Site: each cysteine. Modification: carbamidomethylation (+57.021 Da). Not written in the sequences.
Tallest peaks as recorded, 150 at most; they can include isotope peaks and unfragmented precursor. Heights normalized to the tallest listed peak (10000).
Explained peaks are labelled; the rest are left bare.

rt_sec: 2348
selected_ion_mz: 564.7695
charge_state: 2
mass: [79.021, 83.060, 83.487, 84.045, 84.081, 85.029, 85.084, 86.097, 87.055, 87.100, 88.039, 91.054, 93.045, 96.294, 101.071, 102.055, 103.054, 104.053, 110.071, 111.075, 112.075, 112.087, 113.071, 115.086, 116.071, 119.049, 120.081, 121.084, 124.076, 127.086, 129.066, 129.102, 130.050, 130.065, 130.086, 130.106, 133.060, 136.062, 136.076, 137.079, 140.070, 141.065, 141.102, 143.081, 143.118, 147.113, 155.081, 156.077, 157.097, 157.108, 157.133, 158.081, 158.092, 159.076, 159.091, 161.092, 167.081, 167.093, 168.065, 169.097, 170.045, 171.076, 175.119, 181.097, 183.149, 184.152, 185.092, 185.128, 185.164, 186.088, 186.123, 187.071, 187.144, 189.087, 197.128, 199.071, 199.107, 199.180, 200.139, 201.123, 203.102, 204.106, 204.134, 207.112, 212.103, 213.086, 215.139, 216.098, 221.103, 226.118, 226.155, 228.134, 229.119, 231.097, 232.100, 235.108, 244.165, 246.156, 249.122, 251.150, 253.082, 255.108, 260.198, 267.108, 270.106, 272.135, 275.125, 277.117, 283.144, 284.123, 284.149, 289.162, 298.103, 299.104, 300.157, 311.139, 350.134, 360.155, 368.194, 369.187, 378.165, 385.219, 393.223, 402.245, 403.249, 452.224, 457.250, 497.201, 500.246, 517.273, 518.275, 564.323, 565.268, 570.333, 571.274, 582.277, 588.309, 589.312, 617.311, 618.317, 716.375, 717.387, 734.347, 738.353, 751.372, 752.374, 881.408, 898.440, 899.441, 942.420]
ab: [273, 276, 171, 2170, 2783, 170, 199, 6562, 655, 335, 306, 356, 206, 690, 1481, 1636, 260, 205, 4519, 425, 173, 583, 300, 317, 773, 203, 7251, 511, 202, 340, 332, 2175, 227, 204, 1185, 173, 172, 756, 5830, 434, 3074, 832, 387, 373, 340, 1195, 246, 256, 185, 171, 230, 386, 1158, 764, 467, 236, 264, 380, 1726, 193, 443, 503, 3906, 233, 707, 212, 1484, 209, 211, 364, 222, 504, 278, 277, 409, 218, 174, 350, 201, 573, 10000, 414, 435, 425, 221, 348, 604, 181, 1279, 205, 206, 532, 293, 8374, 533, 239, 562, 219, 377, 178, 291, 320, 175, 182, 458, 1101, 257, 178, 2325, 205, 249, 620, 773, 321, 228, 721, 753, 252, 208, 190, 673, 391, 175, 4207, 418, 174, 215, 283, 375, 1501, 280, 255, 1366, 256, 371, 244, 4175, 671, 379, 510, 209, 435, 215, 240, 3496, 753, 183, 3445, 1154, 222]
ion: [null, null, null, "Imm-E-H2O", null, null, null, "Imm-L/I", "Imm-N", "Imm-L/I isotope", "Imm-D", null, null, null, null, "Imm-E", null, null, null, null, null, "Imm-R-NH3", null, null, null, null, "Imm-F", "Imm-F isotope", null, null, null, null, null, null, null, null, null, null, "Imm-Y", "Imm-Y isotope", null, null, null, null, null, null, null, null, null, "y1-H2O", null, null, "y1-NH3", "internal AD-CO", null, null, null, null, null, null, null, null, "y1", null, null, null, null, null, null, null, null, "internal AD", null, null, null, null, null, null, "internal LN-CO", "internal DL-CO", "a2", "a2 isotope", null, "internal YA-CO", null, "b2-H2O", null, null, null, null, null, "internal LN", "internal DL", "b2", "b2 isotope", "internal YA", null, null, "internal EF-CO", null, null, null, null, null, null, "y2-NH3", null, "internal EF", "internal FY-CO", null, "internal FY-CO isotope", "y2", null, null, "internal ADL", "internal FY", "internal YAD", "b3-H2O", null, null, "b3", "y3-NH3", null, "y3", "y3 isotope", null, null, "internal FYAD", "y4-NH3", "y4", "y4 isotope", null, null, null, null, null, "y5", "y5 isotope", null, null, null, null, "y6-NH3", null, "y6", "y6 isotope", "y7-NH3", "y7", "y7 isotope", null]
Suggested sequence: TEFYADLNR (high, 99%)
Elemental formula: C50H73N13O17 | Share of listed intensity explained: 63% | Protein: Free methionine-R-sulfoxide reductase (msrC, P76270) | Position in protein: 4-12 | Precursor neutral mass: 1127.524 Da | Residues whose order the peaks leave open: T1-E2

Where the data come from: The sample comes from Escherichia coli. The peptides come from proteins digested with trypsin. Fragment spectra were generated by HCD and measured on Q Exactive.